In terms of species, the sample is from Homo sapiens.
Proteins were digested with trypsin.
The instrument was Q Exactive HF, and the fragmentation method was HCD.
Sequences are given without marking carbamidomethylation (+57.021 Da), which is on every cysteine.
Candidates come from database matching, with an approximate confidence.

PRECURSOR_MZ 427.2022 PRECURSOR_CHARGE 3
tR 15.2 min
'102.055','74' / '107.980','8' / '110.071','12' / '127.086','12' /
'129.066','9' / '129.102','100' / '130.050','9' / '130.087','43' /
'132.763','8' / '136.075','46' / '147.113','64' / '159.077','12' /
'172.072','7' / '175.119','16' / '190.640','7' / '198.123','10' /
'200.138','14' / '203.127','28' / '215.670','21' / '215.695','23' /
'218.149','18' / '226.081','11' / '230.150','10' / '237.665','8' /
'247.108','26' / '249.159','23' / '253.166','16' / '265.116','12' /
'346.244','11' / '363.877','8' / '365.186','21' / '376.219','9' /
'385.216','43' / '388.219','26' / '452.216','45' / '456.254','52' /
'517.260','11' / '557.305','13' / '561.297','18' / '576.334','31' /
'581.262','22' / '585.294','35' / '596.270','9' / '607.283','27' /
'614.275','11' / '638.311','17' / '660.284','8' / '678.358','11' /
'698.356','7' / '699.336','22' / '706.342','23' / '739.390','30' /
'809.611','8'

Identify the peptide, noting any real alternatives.
1) LRDAENESM[Oxidation]AK, 0.99

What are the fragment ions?
E immonium = 102.055 | b2-NH3++ = 127.086 | y1-H2O = 129.102 | y1-NH3 = 130.087 | y1 = 147.113 | y2-H2O = 200.138 | y2 = 218.149 | b2-NH3 = 253.166 | y3 = 365.186 | b3 = 385.216 | y4-CH4SO = 388.219 | y4 = 452.216 | b4 = 456.254 | y5-CH4SO = 517.260 | a5 = 557.305 | y5 = 581.262 | b5 = 585.294 | b6 = 699.336